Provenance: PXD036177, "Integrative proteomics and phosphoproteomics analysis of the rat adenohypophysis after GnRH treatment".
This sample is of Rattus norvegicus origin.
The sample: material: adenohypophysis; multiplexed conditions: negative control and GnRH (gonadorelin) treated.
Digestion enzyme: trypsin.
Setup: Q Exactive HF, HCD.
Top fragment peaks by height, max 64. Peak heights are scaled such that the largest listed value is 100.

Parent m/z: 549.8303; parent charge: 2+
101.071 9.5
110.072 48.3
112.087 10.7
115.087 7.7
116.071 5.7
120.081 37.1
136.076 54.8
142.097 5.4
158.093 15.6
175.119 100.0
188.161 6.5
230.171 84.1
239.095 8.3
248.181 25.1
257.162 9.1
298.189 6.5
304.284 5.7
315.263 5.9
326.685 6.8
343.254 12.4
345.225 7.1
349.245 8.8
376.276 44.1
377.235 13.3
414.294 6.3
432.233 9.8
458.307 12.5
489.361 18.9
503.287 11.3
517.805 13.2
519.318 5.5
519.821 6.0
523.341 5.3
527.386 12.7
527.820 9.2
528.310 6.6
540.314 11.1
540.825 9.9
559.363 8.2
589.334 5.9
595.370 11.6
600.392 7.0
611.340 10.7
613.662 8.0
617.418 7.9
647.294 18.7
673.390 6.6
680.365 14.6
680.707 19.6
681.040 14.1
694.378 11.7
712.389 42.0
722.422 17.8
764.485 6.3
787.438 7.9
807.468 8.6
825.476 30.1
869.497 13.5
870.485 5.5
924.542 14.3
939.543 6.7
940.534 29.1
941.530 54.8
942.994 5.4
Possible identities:
1) [TMT6plex]-FYATLVR 0.85
2) [TMT6plex]-FYATIVR 0.10
These differ only by I and L, which have the same mass.
Formula: C50[13C]4H84N11[15N]O12
Intensity explained: 46%
What each peak is (top candidate):
- immonium R-NH3, 112.087
- immonium F, 120.081
- immonium Y, 136.076
- y1-NH3, 158.093
- y1, 175.119
- tag ion, 230.171
- y2-NH3, 257.162
- a1, 349.245
- b1, 377.235
- prec-H2O++, 540.825
- y5, 559.363
- b3, 611.340
- b4-H2O, 694.378
- b4, 712.389
- y6, 722.422
- b5-H2O, 807.468
- b5, 825.476
- b6, 924.542